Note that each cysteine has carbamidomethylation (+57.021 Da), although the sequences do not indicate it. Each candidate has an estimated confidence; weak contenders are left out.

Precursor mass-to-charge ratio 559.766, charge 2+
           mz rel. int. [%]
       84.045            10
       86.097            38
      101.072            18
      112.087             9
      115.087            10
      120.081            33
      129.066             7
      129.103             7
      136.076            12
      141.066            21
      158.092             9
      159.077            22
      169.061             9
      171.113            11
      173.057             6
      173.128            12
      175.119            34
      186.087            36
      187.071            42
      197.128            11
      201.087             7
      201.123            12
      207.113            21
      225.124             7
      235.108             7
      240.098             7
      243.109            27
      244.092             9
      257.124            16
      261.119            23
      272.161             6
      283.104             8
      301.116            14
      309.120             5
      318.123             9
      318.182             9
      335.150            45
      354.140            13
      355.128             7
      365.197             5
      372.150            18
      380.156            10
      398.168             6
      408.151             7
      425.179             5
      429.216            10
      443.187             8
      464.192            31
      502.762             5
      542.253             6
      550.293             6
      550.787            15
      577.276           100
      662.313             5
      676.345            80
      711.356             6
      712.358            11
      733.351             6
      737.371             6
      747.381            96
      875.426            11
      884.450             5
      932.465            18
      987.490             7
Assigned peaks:
* 84.045 = E-H2O immonium
* 86.097 = L/I immonium
* 101.072 = Q immonium
* 112.087 = R-NH3 immonium
* 158.092 = y1-NH3
* 159.077 = a2
* 169.061 = b2-H2O
* 171.113 = AV internal
* 173.057 = DG internal
* 175.119 = y1
* 186.087 = GQ internal
* 187.071 = b2
* 244.092 = b3
* 257.124 = GQA internal
* 301.116 = DGQ internal
* 318.123 = y2-NH3
* 335.150 = y2
* 354.140 = b4-H2O
* 355.128 = b4-NH3
* 372.150 = b4
* 425.179 = b5-H2O
* 429.216 = y7-H2O++
* 443.187 = b5
* 464.192 = y3
* 542.253 = b6
* 577.276 = y4
* 676.345 = y5
* 747.381 = y6
* 932.465 = y8
Suggested sequence: ADGQAVLECR [99%]
Modifications: only the fixed ones
Calculated monoisotopic mass: 1117.5186 Da
Cleavages seen: 8 of 9
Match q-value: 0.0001
Measured neutral mass: 1117.517 Da

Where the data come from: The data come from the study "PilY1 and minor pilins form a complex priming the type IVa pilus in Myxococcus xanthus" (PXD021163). Organism of origin: Myxococcus xanthus DK 1622. Conditions of this sample: strain: DK1622 derivative. Digestion enzyme: trypsin. Acquisition was done on Q Exactive.